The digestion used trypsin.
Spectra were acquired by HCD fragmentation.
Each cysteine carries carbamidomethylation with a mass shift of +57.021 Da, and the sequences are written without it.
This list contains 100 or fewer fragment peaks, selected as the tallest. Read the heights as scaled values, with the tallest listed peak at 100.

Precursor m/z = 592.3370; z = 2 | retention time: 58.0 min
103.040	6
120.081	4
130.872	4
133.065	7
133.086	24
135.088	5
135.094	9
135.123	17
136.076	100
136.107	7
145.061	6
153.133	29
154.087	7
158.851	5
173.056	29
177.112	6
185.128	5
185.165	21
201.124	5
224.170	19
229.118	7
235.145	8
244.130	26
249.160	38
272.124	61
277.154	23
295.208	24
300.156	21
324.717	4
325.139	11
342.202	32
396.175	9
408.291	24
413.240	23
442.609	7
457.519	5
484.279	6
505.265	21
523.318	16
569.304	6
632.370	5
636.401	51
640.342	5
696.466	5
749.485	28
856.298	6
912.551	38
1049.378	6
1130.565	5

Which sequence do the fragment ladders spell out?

At charge 2+, a precursor m/z of 592.3370 gives a neutral mass of 1182.659 Da.

y-ion series, C-terminus onward, starting at 19.018 (water plus a proton):
y1 153.133: +134.115 = K(+6.02)
y2 224.170: +71.037 = A
y3 295.208: +71.038 = A
y4 408.291: +113.083 = L/I
y5 523.318: +115.027 = D
y6 636.401: +113.083 = L/I
y7 749.485: +113.084 = L/I
y8 912.551: +163.066 = Y
Interval from the last y ion to the full peptide (MH+): 271.12 = a gap that may be D + R (this step gives no order)

b ladder from the N-terminus, baseline proton = 1.007:
b2 173.056: +172.049 = a gap that may be D + G (this step gives no order)
b3 272.124: +99.068 = V

The steps fix [172.049 Da]VYLLDLAAK[+6.0201], where a mass stands for residues that they leave open. Read L as L or I.

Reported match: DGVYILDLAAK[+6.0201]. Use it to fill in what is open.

172.049: DG, 172.048 by calculation
The peptide's calculated mass is 1182.659 Da.

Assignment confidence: 99%
What each peak is:
y1-H2O 135.123
imm(Y) 136.076
y1-NH3 136.107
a2 145.061
y1 153.133
b2 173.056
internal LA 185.128
internal LD-CO 201.124
y2 224.170
internal LD 229.118
a3 244.130
internal YI-CO 249.160
b3 272.124
internal YI 277.154
y3 295.208
internal DLA 300.156
internal ILD 342.202
y4 408.291
internal LDLA 413.240
internal YILD 505.265
y5 523.318
y6 636.401
y7 749.485
y8 912.551